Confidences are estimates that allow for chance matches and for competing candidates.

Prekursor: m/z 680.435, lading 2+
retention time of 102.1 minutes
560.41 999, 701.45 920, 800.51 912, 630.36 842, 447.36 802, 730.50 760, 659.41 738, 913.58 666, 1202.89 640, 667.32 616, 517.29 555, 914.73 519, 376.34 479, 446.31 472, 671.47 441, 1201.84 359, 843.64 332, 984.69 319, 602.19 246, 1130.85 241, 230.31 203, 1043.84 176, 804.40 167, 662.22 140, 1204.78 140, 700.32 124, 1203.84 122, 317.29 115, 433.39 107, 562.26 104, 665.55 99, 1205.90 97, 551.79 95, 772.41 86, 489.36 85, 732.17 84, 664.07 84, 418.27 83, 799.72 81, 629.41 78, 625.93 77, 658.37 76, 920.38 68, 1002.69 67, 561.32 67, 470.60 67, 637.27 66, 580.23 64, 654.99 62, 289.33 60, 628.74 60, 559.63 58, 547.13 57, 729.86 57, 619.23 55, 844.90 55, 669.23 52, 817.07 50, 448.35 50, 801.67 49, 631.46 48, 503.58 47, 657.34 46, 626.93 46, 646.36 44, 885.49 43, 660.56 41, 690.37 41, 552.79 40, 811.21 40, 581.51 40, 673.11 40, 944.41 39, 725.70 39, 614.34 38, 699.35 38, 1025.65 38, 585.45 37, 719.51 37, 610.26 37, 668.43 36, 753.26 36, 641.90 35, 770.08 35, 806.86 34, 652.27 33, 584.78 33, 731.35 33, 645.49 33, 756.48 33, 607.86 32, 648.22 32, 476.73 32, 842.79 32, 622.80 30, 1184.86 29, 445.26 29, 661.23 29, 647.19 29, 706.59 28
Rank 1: (+229.16)-SEALAVLAK(+229.16) (0.99)
Molecular formula: C56[13C]8H112N12[15N]2O17
Calculated mass: 1358.8539 Da
Backbone bonds with an ion: 8 of 8
Protein: tetrahydrofolate synthase (PAPYR_1465, A0ABQ8UTY6)
Protein positions: 214-222
Fragment matches:
560.41  y(3)
701.45  b(5)
800.51  b(6)
630.36  b(4)
447.36  y(2)
730.50  y(5)
659.41  y(4)
913.58  b(7)
517.29  b(3)
376.34  y(1)
446.31  b(2)
671.47  precursor-H2O++
843.64  y(6)
984.69  b(8)
1043.84  y(8)
317.29  b(1)
489.36  a(3)
418.27  a(2)
561.32  y(3) M+1
289.33  a(1)
448.35  y(2) M+1
801.67  b(6) M+1
631.46  b(4) M+1
660.56  y(4) M+1
1025.65  y(8)-H2O
731.35  y(5) M+1

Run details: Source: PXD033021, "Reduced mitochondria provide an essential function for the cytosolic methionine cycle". Sample organism: Paratrimastix pyriformis. Protein digestion was performed with trypsin. Fragmentation: CID; instrument: Orbitrap Fusion. Fragment m/z values are accurate only to about 0.5.